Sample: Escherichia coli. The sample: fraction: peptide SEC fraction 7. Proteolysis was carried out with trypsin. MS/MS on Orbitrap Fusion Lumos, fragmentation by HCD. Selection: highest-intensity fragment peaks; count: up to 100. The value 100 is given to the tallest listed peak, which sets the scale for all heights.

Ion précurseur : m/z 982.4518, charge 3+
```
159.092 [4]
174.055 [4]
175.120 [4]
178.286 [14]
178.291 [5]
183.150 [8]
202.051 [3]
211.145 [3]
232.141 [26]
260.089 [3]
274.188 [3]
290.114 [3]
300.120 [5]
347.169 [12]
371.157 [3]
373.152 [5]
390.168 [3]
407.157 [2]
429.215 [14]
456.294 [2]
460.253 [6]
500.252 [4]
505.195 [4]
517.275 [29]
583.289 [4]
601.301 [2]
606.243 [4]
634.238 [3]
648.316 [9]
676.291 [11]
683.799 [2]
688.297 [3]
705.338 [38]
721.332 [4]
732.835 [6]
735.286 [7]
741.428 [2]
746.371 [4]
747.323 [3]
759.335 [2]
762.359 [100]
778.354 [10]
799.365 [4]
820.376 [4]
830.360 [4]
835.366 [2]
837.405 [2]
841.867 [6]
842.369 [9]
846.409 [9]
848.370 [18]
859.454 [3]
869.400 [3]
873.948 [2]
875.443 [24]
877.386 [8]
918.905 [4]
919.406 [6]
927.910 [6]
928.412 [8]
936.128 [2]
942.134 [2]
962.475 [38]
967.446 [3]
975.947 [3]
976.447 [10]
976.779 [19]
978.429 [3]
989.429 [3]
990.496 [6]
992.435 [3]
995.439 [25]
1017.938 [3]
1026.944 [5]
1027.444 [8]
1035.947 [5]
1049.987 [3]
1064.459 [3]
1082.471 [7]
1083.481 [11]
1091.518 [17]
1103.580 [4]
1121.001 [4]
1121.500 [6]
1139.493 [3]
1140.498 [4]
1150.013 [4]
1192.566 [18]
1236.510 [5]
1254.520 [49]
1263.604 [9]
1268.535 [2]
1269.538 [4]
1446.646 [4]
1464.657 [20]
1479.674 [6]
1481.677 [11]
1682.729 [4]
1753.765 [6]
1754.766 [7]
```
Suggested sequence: TPEYDELFSGDPIW[+31.9898]ATESIGGMGLDGR (probable) or PTEYDELFSGDPIW[+31.9898]ATESIGGMGLDGR (unlikely)
Modifications: dioxidation on W14
Formula: C128H189N31O47S
Explained intensity: 72%
Cleavages seen: 21 of 26
Stretches of unproven order: T1-D5, P12-I13
Labelled peaks for the leading candidate: 159.092 [imm W] | 175.120 [y(1)] | 183.150 [int. PI-CO] | 211.145 [int. PI] | 232.141 [y(2)] | 260.089 [int. SGD] | 290.114 [int. W[+31.9898]A] | 347.169 [y(3)] | 390.168 [int. PEY] | 407.157 [int. FSGD] | 429.215 [int. PIW[+31.9898]] | 460.253 [y(4)] | 500.252 [y(5)-NH3] | 505.195 [int. PEYD] | 517.275 [y(5)] | 601.301 [int. PIW[+31.9898]AT] | 606.243 [b(5)] | 634.238 [int. PEYDE] | 648.316 [y(6)] | 705.338 [y(7)] | 735.286 [b(6)] | 747.323 [int. PEYDEL] | 762.359 [y(8)] | 820.376 [a(7)] | 830.360 [b(7)-H2O] | 837.405 [y(16)-H2O^2] | 846.409 [y(16)^2] | 848.370 [b(7)] | 875.443 [y(9)] | 962.475 [y(10)] | 967.446 [a(8)] | 975.947 [y(19)^2] | 976.447 [precursor-H2O^3] | 976.779 [precursor-NH3^3] | 995.439 [b(8)] | 1064.459 [b(9)-H2O] | 1082.471 [b(9)] | 1091.518 [y(11)] | 1139.493 [b(10)] | 1140.498 [b(10) 13C] | 1192.566 [y(12)] | 1236.510 [b(11)-H2O] | 1254.520 [b(11)] | 1263.604 [y(13)] | 1446.646 [b(13)-H2O] | 1464.657 [b(13)] | 1481.677 [y(14)] | 1682.729 [b(14)] | 1753.765 [b(15)] | 1754.766 [b(15) 13C]